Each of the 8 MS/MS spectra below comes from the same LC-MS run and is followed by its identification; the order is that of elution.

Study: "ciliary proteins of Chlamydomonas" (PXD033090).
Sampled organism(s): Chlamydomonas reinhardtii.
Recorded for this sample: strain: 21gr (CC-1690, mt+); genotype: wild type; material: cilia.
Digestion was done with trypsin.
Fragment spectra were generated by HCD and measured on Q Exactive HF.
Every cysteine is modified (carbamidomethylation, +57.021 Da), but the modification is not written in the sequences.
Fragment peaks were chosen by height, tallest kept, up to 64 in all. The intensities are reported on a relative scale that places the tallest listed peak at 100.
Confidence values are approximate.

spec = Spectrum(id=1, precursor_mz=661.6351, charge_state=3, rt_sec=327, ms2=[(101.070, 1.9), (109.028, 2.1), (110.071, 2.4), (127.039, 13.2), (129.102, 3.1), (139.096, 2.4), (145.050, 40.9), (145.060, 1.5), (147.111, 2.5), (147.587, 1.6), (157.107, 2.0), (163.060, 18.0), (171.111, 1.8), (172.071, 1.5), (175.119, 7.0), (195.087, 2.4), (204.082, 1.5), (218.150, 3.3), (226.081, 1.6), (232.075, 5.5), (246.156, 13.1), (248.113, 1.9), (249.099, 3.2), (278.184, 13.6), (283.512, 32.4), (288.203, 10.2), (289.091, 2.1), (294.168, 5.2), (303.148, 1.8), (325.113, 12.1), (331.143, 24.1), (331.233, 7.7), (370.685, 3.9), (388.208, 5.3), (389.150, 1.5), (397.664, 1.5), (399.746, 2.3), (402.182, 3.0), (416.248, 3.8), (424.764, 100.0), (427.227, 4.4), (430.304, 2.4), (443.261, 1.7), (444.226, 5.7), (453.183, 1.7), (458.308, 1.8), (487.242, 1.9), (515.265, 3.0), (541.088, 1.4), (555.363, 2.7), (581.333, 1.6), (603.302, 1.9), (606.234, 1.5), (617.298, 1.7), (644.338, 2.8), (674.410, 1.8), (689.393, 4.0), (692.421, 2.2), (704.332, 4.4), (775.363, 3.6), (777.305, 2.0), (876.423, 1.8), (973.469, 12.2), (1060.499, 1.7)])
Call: QHGNADGNQSPTASQAGDAR isolated at M+1
Reliability: good, 90%
Other contenders: -
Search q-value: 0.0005
Identified fragments:
mz,ion
175.119,y1
246.156,y2
617.298,y6
704.332,y7
775.363,y8
876.423,y9
973.469,y10
487.242,y10^2
1060.499,y11
397.664,b8^2
157.107,y1-H2O
248.113,b2-H2O
249.099,b2-NH3
606.234,b6-NH3
389.150,b8-NH3^2
453.183,b9-NH3^2
101.070,a1
110.071,H immonium

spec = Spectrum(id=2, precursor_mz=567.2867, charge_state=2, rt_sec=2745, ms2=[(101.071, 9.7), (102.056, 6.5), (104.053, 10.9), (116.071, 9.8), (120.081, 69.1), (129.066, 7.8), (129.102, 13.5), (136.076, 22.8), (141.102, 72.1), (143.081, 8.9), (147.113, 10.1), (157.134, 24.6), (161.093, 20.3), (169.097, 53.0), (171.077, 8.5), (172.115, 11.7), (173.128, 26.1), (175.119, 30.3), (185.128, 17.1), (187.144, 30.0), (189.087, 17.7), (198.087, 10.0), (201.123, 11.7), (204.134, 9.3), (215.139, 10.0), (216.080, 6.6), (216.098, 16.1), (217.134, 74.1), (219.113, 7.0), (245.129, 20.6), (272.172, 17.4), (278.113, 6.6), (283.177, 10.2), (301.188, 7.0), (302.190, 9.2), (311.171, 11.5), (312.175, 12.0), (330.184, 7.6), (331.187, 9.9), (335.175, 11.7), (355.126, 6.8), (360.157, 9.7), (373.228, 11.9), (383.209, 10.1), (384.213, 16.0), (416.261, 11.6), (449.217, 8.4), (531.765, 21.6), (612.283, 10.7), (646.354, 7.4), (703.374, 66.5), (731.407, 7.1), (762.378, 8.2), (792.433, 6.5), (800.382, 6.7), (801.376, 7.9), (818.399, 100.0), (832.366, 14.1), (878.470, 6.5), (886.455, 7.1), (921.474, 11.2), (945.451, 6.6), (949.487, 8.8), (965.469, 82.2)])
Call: APFN[Deamidated]GTEQLR
Reliability: firm, 99%
Other contenders: -
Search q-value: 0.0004
Identified fragments:
mz,ion
175.119,y1
416.261,y3
646.354,y5
703.374,y6
818.399,y7
965.469,y8
531.765,y9^2
169.097,b2
800.382,y7-H2O
801.376,y7-NH3
141.102,a2
217.134,PF-CO internal
245.129,PF internal
360.157,PFN[Deamidated] internal
101.071,Q immonium
102.056,E immonium
120.081,F immonium

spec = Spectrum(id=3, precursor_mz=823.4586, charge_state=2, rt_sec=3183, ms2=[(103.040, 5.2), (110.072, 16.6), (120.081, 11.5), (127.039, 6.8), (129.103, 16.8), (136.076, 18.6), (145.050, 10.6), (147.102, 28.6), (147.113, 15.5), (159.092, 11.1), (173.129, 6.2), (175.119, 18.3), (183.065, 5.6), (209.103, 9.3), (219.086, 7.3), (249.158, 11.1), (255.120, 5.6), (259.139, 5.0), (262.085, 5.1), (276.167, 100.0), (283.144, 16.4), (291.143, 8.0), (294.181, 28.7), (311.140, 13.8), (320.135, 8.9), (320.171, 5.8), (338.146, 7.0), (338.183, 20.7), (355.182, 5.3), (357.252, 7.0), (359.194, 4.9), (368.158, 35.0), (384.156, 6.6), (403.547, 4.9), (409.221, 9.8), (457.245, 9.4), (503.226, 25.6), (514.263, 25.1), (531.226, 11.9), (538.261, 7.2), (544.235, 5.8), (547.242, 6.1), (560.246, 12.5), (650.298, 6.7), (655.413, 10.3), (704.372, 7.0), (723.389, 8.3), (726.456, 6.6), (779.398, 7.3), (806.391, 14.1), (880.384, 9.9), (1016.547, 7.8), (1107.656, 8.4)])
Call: TVHAEPANVAPIVQAK isolated at M+1
Reliability: good, 90%
Other contenders: -
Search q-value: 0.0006
Identified fragments:
mz,ion
147.113,y1
655.413,y6
726.456,y7
1107.656,y11
338.183,b3
409.221,b4
538.261,b5
129.103,y1-H2O
320.171,b3-H2O
173.129,a2
110.072,H immonium

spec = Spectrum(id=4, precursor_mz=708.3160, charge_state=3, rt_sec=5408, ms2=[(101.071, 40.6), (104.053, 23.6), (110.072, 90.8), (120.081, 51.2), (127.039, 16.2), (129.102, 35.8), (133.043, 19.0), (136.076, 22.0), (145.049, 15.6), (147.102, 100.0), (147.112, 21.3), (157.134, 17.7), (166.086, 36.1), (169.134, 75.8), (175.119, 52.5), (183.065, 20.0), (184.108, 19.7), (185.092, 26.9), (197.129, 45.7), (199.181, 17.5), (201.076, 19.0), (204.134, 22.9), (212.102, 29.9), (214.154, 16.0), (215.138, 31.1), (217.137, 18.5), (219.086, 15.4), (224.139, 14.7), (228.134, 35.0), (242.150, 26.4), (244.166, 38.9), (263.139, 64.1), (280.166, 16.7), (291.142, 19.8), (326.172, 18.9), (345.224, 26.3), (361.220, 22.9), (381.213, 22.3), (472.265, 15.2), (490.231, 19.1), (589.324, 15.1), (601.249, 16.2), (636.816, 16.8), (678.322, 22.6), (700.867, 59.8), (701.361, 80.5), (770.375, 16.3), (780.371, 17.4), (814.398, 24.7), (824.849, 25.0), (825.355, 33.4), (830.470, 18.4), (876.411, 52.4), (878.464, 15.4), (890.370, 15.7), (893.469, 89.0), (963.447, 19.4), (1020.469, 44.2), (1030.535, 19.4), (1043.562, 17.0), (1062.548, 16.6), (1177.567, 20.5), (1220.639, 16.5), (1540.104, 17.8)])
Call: QTLMFDDNHGSPTSMDVAR isolated at M+1
Reliability: good, 90%
Other contenders: -
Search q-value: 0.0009
Identified fragments:
mz,ion
175.119,y1
345.224,y3
678.322,y6
876.411,y8
963.447,y9
1020.469,y10
824.849,y15^2
890.370,y16^2
212.102,b2-H2O
326.172,b3-NH3
101.071,a1
104.053,M immonium
110.072,H immonium
120.081,F immonium
825.355,y15^2 iso1

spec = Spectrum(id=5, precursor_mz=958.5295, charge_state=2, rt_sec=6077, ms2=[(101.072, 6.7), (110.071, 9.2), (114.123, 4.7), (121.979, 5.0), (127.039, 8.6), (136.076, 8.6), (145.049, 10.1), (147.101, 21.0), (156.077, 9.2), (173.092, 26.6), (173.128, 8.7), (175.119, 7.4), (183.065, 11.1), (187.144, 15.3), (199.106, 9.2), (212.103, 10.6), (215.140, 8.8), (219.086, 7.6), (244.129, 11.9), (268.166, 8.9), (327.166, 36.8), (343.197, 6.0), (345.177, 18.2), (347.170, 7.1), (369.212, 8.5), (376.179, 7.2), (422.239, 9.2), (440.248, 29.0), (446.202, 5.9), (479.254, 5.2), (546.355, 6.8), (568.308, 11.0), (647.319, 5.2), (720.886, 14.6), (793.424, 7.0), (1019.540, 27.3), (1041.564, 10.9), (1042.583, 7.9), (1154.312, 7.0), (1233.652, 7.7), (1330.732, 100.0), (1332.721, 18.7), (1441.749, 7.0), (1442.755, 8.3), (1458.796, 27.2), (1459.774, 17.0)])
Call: TAATIQPTIGAVQVTTSTR
Reliability: good, 90%
Other contenders: -
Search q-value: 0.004
Identified fragments:
mz,ion
175.119,y1
1019.540,y10
1330.732,y13
1458.796,y14
173.092,b2
244.129,b3
345.177,b4
327.166,b4-H2O
440.248,b5-H2O
568.308,b6-H2O
187.144,TI-CO internal
199.106,PT internal
215.140,TI internal
343.197,TIQ internal
369.212,PTIG internal
101.072,Q immonium

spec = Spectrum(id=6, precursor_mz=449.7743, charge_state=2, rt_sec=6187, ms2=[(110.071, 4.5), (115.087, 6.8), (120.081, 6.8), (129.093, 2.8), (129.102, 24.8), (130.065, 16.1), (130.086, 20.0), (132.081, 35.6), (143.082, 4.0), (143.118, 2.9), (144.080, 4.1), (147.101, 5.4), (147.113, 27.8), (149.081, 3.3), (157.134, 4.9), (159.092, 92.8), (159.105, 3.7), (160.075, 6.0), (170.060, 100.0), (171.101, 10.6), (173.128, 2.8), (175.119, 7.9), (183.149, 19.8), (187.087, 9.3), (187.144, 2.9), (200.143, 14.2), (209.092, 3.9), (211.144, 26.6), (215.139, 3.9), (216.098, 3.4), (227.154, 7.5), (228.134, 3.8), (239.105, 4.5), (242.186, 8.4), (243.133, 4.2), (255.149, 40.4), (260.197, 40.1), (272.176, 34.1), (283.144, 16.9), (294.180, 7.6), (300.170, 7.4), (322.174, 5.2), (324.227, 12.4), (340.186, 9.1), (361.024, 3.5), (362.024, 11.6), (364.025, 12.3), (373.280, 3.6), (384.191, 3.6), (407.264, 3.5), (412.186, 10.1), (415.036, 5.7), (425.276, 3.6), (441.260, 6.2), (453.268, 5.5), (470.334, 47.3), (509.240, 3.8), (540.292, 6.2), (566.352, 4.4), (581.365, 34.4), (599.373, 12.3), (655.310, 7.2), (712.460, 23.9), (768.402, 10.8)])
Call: WLEPILK
Reliability: firm, 99%
Other contenders: -
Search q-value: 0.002
Identified fragments:
mz,ion
147.113,y1
260.197,y2
373.280,y3
470.334,y4
599.373,y5
712.460,y6
300.170,b2
129.102,y1-H2O
130.086,y1-NH3
242.186,y2-H2O
227.154,y4-NH3^2
581.365,y5-H2O
272.176,a2
441.260,precursor-NH3^2
322.174,LEP-H2O internal
324.227,PIL internal
340.186,LEP internal
453.268,LEPI internal
159.092,W immonium

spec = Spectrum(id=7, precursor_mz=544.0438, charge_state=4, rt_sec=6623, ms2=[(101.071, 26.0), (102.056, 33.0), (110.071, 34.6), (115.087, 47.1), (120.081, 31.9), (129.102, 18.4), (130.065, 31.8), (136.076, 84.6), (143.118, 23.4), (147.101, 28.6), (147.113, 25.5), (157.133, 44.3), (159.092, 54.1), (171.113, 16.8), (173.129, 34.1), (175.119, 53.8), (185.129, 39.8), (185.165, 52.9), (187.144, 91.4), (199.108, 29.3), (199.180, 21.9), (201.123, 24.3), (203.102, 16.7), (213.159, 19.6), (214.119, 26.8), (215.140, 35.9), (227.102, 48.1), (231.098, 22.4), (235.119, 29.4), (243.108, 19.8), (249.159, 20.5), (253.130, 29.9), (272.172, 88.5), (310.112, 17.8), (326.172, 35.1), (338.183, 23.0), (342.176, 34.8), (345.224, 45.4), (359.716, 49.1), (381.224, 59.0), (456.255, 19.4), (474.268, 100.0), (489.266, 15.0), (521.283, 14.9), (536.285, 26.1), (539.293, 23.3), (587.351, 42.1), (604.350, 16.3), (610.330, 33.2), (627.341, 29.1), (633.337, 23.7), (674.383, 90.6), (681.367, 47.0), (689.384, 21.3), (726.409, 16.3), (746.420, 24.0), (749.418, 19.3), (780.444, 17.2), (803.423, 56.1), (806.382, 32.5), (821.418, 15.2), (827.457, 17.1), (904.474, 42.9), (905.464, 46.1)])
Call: LLGHDPLPEVASYVAAGTPHK isolated at M+1
Reliability: good, 90%
Other contenders: -
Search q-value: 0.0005
Identified fragments:
mz,ion
147.113,y1
381.224,y3
539.293,y5
610.330,y6
681.367,y7
536.285,b5
633.337,b6
746.420,b7
129.102,y1-H2O
521.283,y5-H2O
199.180,a2
102.056,E immonium
110.071,H immonium
136.076,Y immonium

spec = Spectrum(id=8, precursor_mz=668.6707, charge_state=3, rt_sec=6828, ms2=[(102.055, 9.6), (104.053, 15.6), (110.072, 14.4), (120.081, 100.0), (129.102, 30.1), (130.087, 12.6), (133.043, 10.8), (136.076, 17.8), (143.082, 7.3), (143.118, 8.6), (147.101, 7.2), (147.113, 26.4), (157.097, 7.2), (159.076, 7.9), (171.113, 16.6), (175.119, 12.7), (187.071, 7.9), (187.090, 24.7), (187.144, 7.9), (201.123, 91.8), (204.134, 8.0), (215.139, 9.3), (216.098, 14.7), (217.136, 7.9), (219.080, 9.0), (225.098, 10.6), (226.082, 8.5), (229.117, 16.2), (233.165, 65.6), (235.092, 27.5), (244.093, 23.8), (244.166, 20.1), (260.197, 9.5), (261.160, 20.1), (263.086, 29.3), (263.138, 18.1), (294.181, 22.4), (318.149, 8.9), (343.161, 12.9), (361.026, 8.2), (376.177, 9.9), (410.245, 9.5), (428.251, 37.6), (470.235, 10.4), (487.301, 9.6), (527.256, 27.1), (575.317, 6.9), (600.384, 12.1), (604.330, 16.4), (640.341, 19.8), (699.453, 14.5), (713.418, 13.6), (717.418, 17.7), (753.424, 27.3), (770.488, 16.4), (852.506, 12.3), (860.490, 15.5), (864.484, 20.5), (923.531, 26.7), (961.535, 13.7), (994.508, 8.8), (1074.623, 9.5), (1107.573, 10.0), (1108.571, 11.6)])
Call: LFDTGSGECIAVLLGHEGK isolated at M+1
Reliability: firm, 99%
Other contenders: -
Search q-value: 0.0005
Identified fragments:
mz,ion
147.113,y1
204.134,y2
470.235,y4
527.256,y5
640.341,y6
753.424,y7
923.531,y9
261.160,b2
129.102,y1-H2O
130.087,y1-NH3
233.165,a2
102.055,E immonium
110.072,H immonium
120.081,F immonium
133.043,C(cam) immonium